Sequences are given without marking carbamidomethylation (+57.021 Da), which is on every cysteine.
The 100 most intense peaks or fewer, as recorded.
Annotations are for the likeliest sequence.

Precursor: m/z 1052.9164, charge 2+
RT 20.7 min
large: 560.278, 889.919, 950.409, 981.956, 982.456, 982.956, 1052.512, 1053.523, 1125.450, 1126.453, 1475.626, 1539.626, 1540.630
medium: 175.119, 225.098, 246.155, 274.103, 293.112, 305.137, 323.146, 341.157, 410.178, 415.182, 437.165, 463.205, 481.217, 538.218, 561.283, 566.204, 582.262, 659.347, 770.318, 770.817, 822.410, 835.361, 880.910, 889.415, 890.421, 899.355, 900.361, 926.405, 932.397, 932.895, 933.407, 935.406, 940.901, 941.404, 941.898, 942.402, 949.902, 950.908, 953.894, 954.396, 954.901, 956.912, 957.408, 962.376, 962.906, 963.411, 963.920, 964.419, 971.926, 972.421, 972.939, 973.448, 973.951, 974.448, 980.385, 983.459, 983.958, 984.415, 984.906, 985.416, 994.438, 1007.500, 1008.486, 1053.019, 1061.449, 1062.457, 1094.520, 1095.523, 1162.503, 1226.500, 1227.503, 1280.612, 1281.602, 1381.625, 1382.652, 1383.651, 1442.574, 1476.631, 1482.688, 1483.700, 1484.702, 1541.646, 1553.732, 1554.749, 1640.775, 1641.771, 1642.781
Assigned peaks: 175.119 y1, 899.355 y7, 1125.450 y9, 1226.500 y10, 1442.574 y12, 1539.626 y13, 770.318 y13++, 274.103 b3, 437.165 b4, 566.204 b5, 980.385 b9, 835.361 y7-CH4SO, 1061.449 y9-CH4SO, 1162.503 y10-CH4SO, 1475.626 y13-CH4SO, 962.376 b9-H2O, 538.218 a5, 415.182 PSET internal, 770.817 y13++ isotope, 900.361 y7 isotope, 1062.457 y9-CH4SO isotope, 1126.453 y9 isotope, 1227.503 y10 isotope, 1476.631 y13-CH4SO isotope, 1540.630 y13 isotope, 1541.646 y13 2nd isotope
Ranked matches:
1. SGEYEPSETPEPDSDYM[+15.9949]R 0.99
PTMs: oxidation on M17
Mass error: -1.5 ppm
Bond coverage: 8 of 17

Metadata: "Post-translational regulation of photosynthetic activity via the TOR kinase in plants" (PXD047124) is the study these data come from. The biological source of the sample is Nicotiana benthamiana. Recorded for this sample: material: leaf; treatment: biotin labelling; time: 2 h; extract: streptavidin enrichment of biotinylated proteins. Proteolytic enzyme: trypsin. The fragmentation method was HCD, and the measurements were made on Q Exactive.